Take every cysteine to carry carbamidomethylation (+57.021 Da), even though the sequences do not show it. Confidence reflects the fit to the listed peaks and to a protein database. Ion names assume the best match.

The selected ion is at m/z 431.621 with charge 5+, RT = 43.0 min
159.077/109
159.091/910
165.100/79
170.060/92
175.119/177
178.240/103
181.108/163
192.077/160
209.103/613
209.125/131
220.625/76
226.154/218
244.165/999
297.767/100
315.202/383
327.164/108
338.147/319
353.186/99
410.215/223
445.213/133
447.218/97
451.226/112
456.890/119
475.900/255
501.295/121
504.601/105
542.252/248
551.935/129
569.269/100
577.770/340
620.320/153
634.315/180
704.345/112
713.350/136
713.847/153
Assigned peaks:
ion	m/z
y2 +PK	244.165
y3 +A	315.202
b2 +AH	209.103
b3 +E	338.147
b4 +L	451.226
b10++	577.770
b11++ +I	634.315
b12+++ +T	456.890
b13++ +G	713.350
b13+++	475.900
b15+++ +ID	551.935
y2-H2O	226.154
b13-H2O++	704.345
a2	181.108
internal TG	159.077
imm(W)	159.091
b13++ iso1	713.847
Peptide call: AHELKEHN(+0.98)GHITGIDWAPK
Reliability: very likely, 90%
PTMs: deamidation on N8
Calculated mass: 2153.0654 Da
Matched intensity: 69%
Bond coverage: 10 of 18
Observed mass: 2153.069 Da
Order taken from the database: A1-H2, K5-H10, I14-D15, P18-K19

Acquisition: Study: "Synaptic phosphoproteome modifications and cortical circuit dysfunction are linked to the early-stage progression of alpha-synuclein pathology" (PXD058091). The origin of the sample is Mus musculus. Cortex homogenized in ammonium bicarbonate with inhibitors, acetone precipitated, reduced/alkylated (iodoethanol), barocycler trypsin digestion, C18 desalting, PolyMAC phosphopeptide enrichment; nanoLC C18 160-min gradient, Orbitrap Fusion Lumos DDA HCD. Digestion: trypsin. Mass spectrometer Orbitrap Fusion Lumos, fragmentation HCD.